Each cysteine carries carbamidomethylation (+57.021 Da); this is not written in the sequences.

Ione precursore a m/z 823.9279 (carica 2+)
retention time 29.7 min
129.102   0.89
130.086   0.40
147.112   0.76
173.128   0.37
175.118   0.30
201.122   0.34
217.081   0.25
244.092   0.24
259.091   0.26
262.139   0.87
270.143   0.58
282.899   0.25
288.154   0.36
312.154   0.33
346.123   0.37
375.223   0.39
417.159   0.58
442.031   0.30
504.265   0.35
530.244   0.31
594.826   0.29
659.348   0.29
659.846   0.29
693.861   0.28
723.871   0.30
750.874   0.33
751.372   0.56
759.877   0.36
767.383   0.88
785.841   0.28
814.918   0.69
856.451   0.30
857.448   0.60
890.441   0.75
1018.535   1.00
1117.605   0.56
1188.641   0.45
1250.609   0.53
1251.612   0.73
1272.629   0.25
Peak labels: 147.112 [y1 +K], 262.139 [y2 +D], 375.223 [y3 +L], 504.265 [y4 +E], 890.441 [y7 +KEE], 1018.535 [y8 +K], 1117.605 [y9 +V], 1188.641 [y10 +A], 594.826 [y10^2], 659.348 [y11^2 +E], 723.871 [y12^2 +E], 767.383 [y13^2 +S], 201.122 [b2 +IS], 530.244 [b5 +EEA], 1272.629 [b11], 750.874 [b13^2 +LD], 129.102 [y1-18], 130.086 [y1-17], 312.154 [b3-18], 173.128 [a2], 814.918 [precursor-18^2], 217.081 [internal-SE], 259.091 [internal-EE], 346.123 [internal-SEE], 417.159 [internal-SEEA], 659.846 [y11^2+i], 751.372 [b13^2+i]
Plausible peptides:
- ISEEAVKKEEELDK (confidence 99%)
PTMs: none
Elemental formula: C70H119N17O28
Calculated monoisotopic mass: 1645.8410 Da
Precursor error: +0.1 ppm
Bond coverage: 11 of 13
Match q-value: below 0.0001
Source protein: Protein phosphatase 1B (ppm1bb, A0A671YX04)
Location: 296-309
Residues whose order the peaks leave open: K8-E10

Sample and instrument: The specimen is from Sparus aurata. Conditions of this sample: material: skin mucus; treatment: hypoxia. The protein sample was treated with trypsin for digestion. Data acquired on Q Exactive.